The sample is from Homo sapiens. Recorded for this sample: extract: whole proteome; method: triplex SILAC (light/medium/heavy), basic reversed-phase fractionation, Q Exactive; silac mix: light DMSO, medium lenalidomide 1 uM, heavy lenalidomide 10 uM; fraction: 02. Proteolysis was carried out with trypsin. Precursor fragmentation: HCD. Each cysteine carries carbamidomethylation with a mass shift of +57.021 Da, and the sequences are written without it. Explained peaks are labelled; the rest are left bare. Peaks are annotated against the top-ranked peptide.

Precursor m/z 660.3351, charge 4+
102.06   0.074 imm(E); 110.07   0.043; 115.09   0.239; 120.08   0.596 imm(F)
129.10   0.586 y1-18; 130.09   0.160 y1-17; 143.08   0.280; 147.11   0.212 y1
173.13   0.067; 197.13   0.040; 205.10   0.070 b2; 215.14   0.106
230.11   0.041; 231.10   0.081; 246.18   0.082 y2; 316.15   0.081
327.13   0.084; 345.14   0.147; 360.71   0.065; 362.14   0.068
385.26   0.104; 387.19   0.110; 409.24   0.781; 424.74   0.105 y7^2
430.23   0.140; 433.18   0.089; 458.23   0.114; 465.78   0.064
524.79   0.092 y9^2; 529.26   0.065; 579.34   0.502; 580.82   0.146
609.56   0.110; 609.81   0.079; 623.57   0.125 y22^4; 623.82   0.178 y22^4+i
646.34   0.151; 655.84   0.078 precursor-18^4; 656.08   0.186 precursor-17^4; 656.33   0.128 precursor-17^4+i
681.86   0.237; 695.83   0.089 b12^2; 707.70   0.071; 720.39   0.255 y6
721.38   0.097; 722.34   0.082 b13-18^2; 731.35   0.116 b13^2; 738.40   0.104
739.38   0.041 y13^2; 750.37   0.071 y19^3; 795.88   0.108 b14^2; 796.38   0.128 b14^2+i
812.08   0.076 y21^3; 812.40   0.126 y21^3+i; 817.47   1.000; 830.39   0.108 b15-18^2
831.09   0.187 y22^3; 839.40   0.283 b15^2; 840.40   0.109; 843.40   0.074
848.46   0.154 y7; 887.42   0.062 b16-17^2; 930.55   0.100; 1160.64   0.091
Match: FGGKELRDEEQTAESIKNQMTVK
Assignment confidence: 0.99
Next best: none in contention
Modifications: none
Mass error: +1.7 ppm
Share of listed intensity explained: 45%
Species: Homo sapiens
Residues the ladder does not order: G3-K4, E5-E10, Q11-T12, N18-T21